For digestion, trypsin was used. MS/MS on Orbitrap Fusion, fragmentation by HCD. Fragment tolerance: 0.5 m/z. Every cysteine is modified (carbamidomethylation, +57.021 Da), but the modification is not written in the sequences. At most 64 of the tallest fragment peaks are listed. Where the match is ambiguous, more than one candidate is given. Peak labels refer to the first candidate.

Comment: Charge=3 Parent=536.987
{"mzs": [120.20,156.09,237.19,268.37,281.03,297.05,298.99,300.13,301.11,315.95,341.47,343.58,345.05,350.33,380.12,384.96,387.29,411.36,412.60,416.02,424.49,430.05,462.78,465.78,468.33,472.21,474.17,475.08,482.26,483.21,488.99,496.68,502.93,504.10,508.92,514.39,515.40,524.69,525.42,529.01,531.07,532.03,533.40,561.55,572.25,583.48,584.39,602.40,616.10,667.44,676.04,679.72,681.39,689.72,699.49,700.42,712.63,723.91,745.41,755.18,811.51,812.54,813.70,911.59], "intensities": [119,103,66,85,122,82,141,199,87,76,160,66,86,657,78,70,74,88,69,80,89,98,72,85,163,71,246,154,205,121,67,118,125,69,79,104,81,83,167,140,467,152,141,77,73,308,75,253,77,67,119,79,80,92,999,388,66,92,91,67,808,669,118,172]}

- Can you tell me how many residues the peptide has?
  14 residues.

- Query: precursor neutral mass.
  1607.939 Da, i.e. (m/z − 1.00728) × 3.

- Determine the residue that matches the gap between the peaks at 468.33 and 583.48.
  The spacing of 115.15 matches aspartate (D), whose residue mass is 115.03.

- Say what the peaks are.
  350.33 [y6^2+], 387.29 [y3], 468.33 [b4], 531.07 [parent-H2O^3+], 583.48 [b5], 602.40 [y5], 681.39 [y6-H2O], 699.49 [y6], 700.42 [y6 M+1], 811.51 [b7]

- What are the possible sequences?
  - RIVVDLDVPQSVIR - secure

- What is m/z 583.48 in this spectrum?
  The peak at m/z 583.48 is the ion b5, which here means the first 5 residues (RIVVD), charge 1+.

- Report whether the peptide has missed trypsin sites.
  Yes; the enzyme missed 1, after R1.

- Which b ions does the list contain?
  b4, b5 and b7.

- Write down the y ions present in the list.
  y3, y5 and y6.